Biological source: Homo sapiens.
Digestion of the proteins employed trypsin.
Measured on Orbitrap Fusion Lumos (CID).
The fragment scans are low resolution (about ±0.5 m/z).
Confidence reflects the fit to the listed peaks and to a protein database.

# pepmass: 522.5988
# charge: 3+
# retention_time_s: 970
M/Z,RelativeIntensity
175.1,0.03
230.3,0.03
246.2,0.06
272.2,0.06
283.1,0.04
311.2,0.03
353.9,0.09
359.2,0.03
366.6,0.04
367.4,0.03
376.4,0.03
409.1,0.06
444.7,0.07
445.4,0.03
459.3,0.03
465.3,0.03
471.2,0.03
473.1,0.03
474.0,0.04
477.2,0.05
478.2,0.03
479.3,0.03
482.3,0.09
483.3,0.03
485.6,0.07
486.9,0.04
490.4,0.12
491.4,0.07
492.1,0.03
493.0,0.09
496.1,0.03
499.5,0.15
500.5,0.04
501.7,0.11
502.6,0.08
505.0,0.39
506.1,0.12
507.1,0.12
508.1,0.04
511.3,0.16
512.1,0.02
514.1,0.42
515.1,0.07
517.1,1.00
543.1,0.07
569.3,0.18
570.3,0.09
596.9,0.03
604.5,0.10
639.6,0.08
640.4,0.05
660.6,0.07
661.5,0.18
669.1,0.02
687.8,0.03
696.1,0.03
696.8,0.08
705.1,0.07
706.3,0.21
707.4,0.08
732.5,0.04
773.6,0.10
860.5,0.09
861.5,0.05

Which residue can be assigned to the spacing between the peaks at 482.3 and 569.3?
With a residue mass of 87.0, serine (S) matches the gap of 87.0.

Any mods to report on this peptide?
Yes, specifically a TMT 6/10/11-plex tag on the N-terminus.

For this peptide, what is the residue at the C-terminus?
Arginine [R].

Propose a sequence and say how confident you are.
[+229.1629]-EMNQQHSGHIR (0.99)

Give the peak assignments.
175.1 [y1], 353.9 [y6²⁺], 359.2 [b1], 482.3 [y4], 483.3 [y4 M+1], 490.4 [b6-H2O²⁺ or b2], 499.5 [b6²⁺], 569.3 [y5], 570.3 [y5 M+1], 604.5 [y10²⁺], 706.3 [y6], 707.4 [y6 M+1], 732.5 [b4], 860.5 [b5], 861.5 [b5 M+1]

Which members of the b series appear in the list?
b1, b4, b5 and b6.

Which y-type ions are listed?
y1, y4, y5, y6 and y10.

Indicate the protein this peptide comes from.
DNA excision repair protein ERCC-5 (ERCC5, P28715), residues 253 to 263.

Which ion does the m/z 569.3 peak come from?
The annotation at m/z 569.3 is y5, which stands for the last 5 residues (SGHIR), charge 1+.